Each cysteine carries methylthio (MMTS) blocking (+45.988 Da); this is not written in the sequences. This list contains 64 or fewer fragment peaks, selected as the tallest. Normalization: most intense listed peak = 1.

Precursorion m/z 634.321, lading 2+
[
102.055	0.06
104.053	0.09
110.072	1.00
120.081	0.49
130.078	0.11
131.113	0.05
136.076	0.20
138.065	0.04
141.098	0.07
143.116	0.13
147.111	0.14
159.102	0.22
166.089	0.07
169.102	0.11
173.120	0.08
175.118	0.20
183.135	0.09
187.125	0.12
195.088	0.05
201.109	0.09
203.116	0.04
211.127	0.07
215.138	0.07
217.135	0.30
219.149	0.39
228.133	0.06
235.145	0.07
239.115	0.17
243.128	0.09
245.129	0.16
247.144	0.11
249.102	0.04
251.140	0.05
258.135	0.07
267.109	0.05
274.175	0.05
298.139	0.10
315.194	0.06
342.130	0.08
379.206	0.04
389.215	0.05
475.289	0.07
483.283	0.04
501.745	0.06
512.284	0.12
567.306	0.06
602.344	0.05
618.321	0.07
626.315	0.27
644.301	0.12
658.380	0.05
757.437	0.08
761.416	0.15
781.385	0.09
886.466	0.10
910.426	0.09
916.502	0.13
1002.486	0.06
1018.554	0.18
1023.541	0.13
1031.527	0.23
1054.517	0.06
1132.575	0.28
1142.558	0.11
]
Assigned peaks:
mz,ion
147.111,y1
389.215,y3
618.321,y5
781.385,y6
910.426,y7
245.129,b2
217.135,a2
102.055,imm. E
104.053,imm. M
136.076,imm. Y
Possible identities:
* MLIEYTQNQK (confidence 90%)
Mods: none; Theoretical neutral mass: 1266.6278 Da; Matched intensity: 15%; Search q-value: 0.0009; Order not fixed by the main ion series: M1-L2, T6-Q7, N8-Q9

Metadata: Species of origin: Gallus gallus. Digestion: trypsin. Recorded on Q Exactive.